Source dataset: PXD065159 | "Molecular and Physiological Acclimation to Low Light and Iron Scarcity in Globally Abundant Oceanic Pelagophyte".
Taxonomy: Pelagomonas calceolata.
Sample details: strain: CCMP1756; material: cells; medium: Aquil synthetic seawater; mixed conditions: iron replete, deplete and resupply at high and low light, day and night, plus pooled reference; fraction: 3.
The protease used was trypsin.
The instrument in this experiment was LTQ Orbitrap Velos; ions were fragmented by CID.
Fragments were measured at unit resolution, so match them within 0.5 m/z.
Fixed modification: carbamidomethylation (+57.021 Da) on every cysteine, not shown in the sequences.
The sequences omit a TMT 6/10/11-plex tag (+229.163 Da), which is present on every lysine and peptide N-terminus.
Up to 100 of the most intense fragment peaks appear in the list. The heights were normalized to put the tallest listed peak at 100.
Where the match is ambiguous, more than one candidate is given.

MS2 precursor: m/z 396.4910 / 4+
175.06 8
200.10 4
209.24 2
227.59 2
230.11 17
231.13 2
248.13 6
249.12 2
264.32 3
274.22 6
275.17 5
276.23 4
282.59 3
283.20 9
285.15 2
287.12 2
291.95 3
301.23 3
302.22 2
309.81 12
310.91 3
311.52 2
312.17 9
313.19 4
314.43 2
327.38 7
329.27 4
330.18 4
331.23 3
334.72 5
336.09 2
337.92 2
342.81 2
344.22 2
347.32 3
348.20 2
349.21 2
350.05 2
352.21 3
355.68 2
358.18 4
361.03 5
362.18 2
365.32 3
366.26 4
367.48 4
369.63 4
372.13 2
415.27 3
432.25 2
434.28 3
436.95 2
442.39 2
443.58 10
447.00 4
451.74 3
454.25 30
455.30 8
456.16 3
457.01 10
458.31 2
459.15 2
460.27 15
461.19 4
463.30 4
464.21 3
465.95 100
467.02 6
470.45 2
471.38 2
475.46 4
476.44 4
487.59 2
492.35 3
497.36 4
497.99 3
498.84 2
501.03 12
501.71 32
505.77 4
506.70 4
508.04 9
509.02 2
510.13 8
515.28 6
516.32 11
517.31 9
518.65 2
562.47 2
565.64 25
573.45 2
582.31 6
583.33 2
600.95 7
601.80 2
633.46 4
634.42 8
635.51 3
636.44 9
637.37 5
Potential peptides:
1. TELKAQAAHR [almost certain]
Molecular formula: C63[13C]8H121N19[15N]2O19; Theoretical neutral mass: 1581.9357 Da; Mass error: -0.5 ppm; Bonds covered: 5 of 9; Species: Pelagomonas calceolata; Precursor neutral mass: 1581.935 Da; Order taken from the database: T1-E2, L3-K4, H9-R10
Ions assigned:
312.17  y2
454.25  y4
455.30  y4 isotope
460.27  b2
461.19  b2 isotope
465.95  b4++
501.71  b5++
565.64  b6++
582.31  y5
583.33  y5 isotope
636.44  b8++